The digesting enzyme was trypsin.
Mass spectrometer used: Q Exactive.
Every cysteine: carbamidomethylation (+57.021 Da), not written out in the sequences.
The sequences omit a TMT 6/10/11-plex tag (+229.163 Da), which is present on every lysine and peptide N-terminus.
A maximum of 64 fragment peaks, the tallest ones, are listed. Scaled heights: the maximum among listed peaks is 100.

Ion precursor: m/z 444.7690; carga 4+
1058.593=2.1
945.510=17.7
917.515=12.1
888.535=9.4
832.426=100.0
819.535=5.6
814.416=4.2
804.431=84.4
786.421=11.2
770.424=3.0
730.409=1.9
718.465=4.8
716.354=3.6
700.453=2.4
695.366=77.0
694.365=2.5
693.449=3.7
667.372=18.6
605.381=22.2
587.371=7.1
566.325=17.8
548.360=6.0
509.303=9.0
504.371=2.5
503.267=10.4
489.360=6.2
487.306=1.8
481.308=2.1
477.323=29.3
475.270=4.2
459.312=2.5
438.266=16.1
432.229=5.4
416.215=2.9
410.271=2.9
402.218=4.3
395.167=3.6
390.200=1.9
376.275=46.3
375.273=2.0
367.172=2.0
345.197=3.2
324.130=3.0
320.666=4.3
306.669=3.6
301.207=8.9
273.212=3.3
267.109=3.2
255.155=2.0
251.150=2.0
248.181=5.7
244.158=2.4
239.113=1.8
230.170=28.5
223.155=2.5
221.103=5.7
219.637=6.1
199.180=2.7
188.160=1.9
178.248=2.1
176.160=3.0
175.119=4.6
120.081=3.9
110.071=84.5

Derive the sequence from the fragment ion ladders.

In neutral form, the 4+ precursor at m/z 444.7690 has a mass of 1775.047 Da.

In the y series, reading runs from the C-terminus and begins at water plus a proton (19.018):
y1 376.275: +357.257 = K(+229.16)
y2 477.323: +101.048 = T
y3 548.360: +71.037 = A
y4 605.381: +57.021 = G
y5 718.465: +113.084 = L/I
MH+ - last y ion: 1057.59 = unidentified residues

b-ion ladder, read starting at the N-terminus, from a single proton (1.007):
b1 301.207: +300.200 = A with the terminal +229.16
b2 438.266: +137.059 = H
b3 509.303: +71.037 = A
b4 566.325: +57.022 = G
b5 695.366: +129.041 = E
b6 832.426: +137.060 = H
b7 945.510: +113.084 = L/I
b8 1058.593: +113.083 = L/I

Result: AHAGEHLLLGATK, 1775.046 Da (calculated). The masses do not tell L from I, so that choice is not read from the ladders.

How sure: 99%
Marked peaks:
- b_6, 832.426
- Imm-H, 110.071
- a_6, 804.431
- b_5, 695.366
- y_1, 376.275
- y_2, 477.323
- tag ion, 230.170
- y_4, 605.381
- a_5, 667.372
- b_4, 566.325
- b_7, 945.510
- b_2, 438.266
- a_7, 917.515
- parent++, 888.535
- b_3, 509.303
- b_1, 301.207
- y_4-H2O, 587.371
- b_2++, 219.637
- y_3, 548.360
- y_5, 718.465
- b_6-H2O, 814.416
- HAGE internal, 395.167
- a_1, 273.212
- EH internal, 267.109
- GEH internal, 324.130
- a_2, 410.271
- HL-CO internal, 223.155
- y_2-H2O, 459.312
- y_5-H2O, 700.453
- a_3, 481.308
- b_8, 1058.593
- HL internal, 251.150
- b_3++, 255.155
- EH-CO internal, 239.113